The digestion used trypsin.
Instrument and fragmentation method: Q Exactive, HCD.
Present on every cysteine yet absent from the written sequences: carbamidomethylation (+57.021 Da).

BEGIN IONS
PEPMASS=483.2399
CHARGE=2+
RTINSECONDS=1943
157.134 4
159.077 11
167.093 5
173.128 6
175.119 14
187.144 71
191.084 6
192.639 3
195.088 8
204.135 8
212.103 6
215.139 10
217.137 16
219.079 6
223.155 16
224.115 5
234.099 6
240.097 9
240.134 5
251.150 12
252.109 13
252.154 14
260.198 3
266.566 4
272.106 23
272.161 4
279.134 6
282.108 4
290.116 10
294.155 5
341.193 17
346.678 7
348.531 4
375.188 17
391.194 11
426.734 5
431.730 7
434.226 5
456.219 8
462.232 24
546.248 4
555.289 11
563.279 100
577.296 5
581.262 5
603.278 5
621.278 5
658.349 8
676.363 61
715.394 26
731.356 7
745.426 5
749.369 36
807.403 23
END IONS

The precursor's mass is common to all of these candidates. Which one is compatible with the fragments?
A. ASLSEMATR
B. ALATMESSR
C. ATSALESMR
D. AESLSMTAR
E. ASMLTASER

E fits best. Tally of matched b and y ions: 4 for A, 1 for B, 1 for C, 1 for D and 8 for E.

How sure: high, 99%
Peaks accounted for: 159.077: b2; 175.119: y1; 187.144: int. LT-28; 191.084: int. SM-28; 215.139: int. LT; 219.079: int. SM; 272.106: b3-18; 290.116: b3; 391.194: y3; 462.232: y4; 546.248: y5-17; 563.279: y5; 658.349: y6-18; 676.363: y6; 807.403: y7